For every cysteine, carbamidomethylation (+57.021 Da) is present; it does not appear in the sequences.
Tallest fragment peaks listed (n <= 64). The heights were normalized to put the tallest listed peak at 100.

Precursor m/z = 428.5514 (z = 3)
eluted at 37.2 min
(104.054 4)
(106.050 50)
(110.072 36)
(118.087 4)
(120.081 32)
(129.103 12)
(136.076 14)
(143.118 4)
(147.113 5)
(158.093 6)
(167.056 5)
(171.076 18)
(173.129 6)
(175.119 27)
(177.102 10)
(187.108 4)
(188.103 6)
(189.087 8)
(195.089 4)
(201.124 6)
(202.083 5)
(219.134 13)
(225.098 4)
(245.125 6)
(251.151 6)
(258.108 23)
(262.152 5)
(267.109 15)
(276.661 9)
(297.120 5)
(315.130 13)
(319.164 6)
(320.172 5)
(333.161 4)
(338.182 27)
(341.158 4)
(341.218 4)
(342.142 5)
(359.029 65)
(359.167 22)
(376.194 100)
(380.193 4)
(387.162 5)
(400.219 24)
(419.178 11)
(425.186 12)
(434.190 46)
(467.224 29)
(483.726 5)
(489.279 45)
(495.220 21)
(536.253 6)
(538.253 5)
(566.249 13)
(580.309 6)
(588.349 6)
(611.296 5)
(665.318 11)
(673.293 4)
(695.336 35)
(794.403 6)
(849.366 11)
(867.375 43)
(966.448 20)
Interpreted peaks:
y1	106.050
y2	219.134
b2	195.089
b4	419.178
b5	566.249
b6	665.318
b6(2+)	333.161
b8	867.375
b8(2+)	434.190
b9	966.448
b9(2+)	483.726
y2-18	201.124
b8-18	849.366
b8-18(2+)	425.186
a5	538.253
immonium H	110.072
immonium F	120.081
Putative peptide: GHSHFVSDVVIS
Reliability: 99%
Modifications: none; Theoretical neutral mass: 1282.6306 Da; Precursor error: +1.4 ppm; Matched intensity: 33%; Observed mass: 1282.632 Da; Specificity: one end was not made by the enzyme

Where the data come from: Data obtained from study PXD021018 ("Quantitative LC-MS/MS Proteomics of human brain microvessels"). In terms of species, the sample is from Homo sapiens. Experimental condition: material: brain microvessels; extract: tryptic peptides (FASP). Protein digestion was performed with trypsin. Instrument and fragmentation method: Q Exactive HF, HCD.